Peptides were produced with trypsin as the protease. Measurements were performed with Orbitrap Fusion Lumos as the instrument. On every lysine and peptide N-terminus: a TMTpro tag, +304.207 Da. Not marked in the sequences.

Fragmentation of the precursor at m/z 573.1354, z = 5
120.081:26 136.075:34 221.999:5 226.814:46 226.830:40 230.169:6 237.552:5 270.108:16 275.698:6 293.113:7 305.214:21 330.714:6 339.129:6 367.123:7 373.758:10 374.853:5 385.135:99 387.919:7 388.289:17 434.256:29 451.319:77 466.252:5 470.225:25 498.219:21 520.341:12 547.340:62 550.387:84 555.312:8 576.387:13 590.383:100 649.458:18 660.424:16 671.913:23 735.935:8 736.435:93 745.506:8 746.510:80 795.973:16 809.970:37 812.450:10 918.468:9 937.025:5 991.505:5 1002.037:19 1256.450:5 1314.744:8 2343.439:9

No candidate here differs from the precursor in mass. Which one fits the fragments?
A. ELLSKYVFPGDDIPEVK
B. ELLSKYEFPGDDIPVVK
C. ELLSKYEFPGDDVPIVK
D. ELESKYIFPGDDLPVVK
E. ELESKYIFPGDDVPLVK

Option B. b and y ion matches: 8 for A, 14 for B, 11 for C, 11 for D and 8 for E.

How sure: confident
Interpreted peaks: {"590.38": "b5^2+", "385.14": "int. PGDD", "736.44": "b7^2+", "550.39": "y2", "746.51": "y4", "451.32": "y1", "547.34": "b2", "809.97": "b8^2+", "136.08": "imm Y", "434.26": "b1", "120.08": "imm F", "671.91": "b6^2+", "498.22": "int. PGDDI", "305.21": "whole tag", "1002.04": "b12^2+", "649.46": "y3", "660.42": "b3", "270.11": "int. PGD", "520.34": "int. SK", "812.45": "int. SKYE", "373.76": "y4^2+", "293.11": "int. YE", "275.70": "y2^2+"}